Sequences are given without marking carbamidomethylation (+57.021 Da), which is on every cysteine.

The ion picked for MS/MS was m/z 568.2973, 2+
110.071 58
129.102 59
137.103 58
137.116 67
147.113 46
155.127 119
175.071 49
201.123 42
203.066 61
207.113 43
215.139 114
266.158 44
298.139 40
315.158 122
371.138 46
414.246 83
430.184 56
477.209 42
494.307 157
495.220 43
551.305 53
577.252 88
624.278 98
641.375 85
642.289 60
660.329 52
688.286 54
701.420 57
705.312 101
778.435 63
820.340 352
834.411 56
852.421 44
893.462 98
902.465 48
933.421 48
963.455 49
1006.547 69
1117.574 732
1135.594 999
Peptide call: ELDHFPLEK[+8.0142] [99%]
PTMs: a heavy SILAC label on K9 | Elemental formula: C46[13C]6H78N10[15N]2O16 | Precursor mass error: -0.0 ppm | Share of listed intensity explained: 50% | Cleavages seen: 7 of 8 | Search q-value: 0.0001 | Protein's organism: Homo sapiens | Precursor neutral mass: 1134.580 Da | Order not fixed by the main ion series: P6-L7
Ions assigned: 110.071 immonium H; 137.116 y1-H2O; 155.127 y1; 215.139 a2; 266.158 y2-H2O; 477.209 b4-H2O; 494.307 y4; 495.220 b4; 624.278 b5-H2O; 641.375 y5; 642.289 b5; 778.435 y6; 834.411 b7-H2O; 852.421 b7; 893.462 y7; 963.455 b8-H2O; 1006.547 y8; 1135.594 prec

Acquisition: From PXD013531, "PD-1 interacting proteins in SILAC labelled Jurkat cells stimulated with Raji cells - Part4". Organism(s): Homo sapiens. Conditions of this sample: strain: Jurkat T cells with heavy-labelled Raji B cells; material: PD-1-OST affinity-purified complexes from cell lysate; extract: Strep-Tactin affinity purification. The protein sample was treated with trypsin for digestion. Data were collected on Orbitrap Fusion Lumos. The peak lists were processed by MaxQuant, which moves fragments of known charge to their 1+ m/z.